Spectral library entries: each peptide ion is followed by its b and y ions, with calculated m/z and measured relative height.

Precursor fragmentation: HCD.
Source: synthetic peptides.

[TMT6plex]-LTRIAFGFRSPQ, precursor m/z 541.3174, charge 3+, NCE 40
147.076 45 y1
244.129 100 y2
300.705 28 b3^2+
331.161 17 y3
343.254 49 b1
357.247 21 b4^2+
392.766 4 b5^2+
444.302 11 b2
466.300 12 b6^2+
487.262 11 y4
494.811 42 b7^2+
568.345 41 b8^2+
634.331 14 y5
640.349 14 y11^2+
646.395 5 b9^2+
691.352 71 y6
838.421 52 y7
909.458 39 y8
1022.542 11 y9
1135.682 3 b8

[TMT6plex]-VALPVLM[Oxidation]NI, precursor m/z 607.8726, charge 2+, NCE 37
132.102 2 y1
246.145 9 y2
329.239 12 b1
393.180 6 y3
400.276 34 b2
513.360 100 b3
610.413 12 b4
709.481 77 b5
822.565 21 b6
969.600 1 b7

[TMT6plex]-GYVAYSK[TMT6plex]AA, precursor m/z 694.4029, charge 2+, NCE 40
161.092 3 y2
287.192 42 b1
450.255 91 b2
518.350 29 y3
549.323 82 b3
605.382 51 y4
614.361 40 b7^2+
620.361 100 b4
649.879 17 b8^2+
768.445 43 y5
783.424 49 b5
839.482 47 y6
870.456 22 b6
938.551 20 y7
1101.614 7 y8

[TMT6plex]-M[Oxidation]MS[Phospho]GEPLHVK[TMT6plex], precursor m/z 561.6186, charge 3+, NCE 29
306.705 100 y3^2+
363.247 5 y4^2+
376.276 66 y1
411.774 82 y5^2+
475.344 85 y2
504.806 17 y7^2+
604.756 10 b8^2+
612.403 41 y3
654.290 2 b9^2+
725.487 7 y4
822.540 5 y5
861.309 21 b5
1071.445 7 b7

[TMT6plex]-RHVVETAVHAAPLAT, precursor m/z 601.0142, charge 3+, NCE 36
120.066 5 y1
191.103 4 y2
386.271 2 b1
401.239 12 y4
425.758 3 b5^2+
472.277 1 y5
476.282 6 b6^2+
511.801 42 b7^2+
561.335 100 b8^2+
629.865 40 b9^2+
665.383 27 b10^2+
700.902 20 b11^2+
850.510 1 b5
1022.594 4 b7
1121.663 13 b8

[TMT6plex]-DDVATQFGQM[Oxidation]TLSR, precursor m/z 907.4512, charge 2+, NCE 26
175.119 20 y1
345.197 40 b1
460.224 100 b2
559.292 40 b3
630.330 40 b4
731.377 20 b5
859.436 40 b6
1006.504 20 b7
1191.584 20 b9
1354.678 20 y12

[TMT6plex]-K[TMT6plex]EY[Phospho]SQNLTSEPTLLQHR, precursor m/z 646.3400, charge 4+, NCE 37
175.119 12 y1
277.164 2 y4^2+
294.218 1 b1^2+
312.178 7 y2
333.706 2 y5^2+
358.739 5 b2^2+
384.230 2 y6^2+
432.756 22 y7^2+
440.236 14 y3
480.254 9 b3^2+
523.770 12 b4^2+
553.320 22 y4
587.428 1 b1
587.799 24 b5^2+
644.821 100 b6^2+
666.405 18 y5
701.363 25 b7^2+
751.886 4 b8^2+
767.452 16 y6
795.402 2 b9^2+
859.924 5 b10^2+
864.505 44 y7
993.548 3 y8
1080.580 8 y9
1181.627 4 y10

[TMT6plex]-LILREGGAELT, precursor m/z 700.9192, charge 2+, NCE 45
120.066 18 y1
233.150 9 y2
343.254 100 b1
427.787 2 b5^2+
456.338 84 b2
484.808 7 b7^2+
520.327 5 b8^2+
569.422 41 b3
584.848 9 b9^2+
725.523 1 b4
832.416 2 y8
945.500 2 y9
968.609 3 b7
1039.646 2 b8
1058.584 3 y10
1168.689 2 b9

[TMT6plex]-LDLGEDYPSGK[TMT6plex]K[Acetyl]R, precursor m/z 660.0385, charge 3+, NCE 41
175.119 35 y1
343.254 26 b1
345.224 5 y2
380.256 3 y4^2+
423.772 4 y5^2+
458.281 100 b2
472.298 39 y6^2+
553.830 92 y7^2+
571.365 22 b3
611.343 7 y8^2+
628.387 23 b4
704.375 5 y10^2+
757.429 20 b5
759.504 4 y4
760.917 13 y11^2+
818.431 6 y12^2+
846.536 11 y5
872.456 82 b6
902.498 4 b12^2+
943.589 26 y6
1035.520 8 b7
1106.652 10 y7
1221.679 3 y8
1407.743 3 y10

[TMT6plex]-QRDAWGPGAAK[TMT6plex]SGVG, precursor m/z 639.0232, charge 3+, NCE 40
175.108 8 y2
257.669 9 b2^2+
315.182 100 b3^2+
350.701 19 b4^2+
358.229 16 b1
443.740 14 b5^2+
472.251 33 b6^2+
486.787 13 y9^2+
514.330 8 b2
515.298 4 y10^2+
520.777 13 b7^2+
549.288 39 b8^2+
584.807 27 b9^2+
620.325 18 b10^2+
629.357 32 b3
676.419 27 y5
700.394 15 b4
747.456 33 y6
779.420 6 y14^2+
798.954 4 b11^2+
818.493 15 y7
842.470 11 b12^2+
875.515 30 y8
886.473 12 b5
943.495 21 b6
972.568 19 y9
1029.589 14 y10
1097.569 3 b8
1168.606 3 b9
1215.668 3 y11
1239.643 6 b10
1286.705 3 y12
1401.732 2 y13

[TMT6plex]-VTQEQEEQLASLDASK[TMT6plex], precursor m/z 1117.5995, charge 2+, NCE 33
329.239 56 b1
376.276 38 y1
430.286 27 b2
463.308 33 y2
534.345 100 y3
558.345 24 b3
649.372 29 y4
687.387 34 b4
762.456 15 y5
815.446 18 b5
849.488 34 y6
920.525 34 y7
944.489 19 b6
1033.609 15 y8
1073.531 18 b7
1161.668 8 y9
1201.590 18 b8
1290.710 6 y10
1314.674 14 b9
1385.711 11 b10
1419.753 4 y11
1472.743 2 b11
1547.811 3 y12
1700.854 5 b13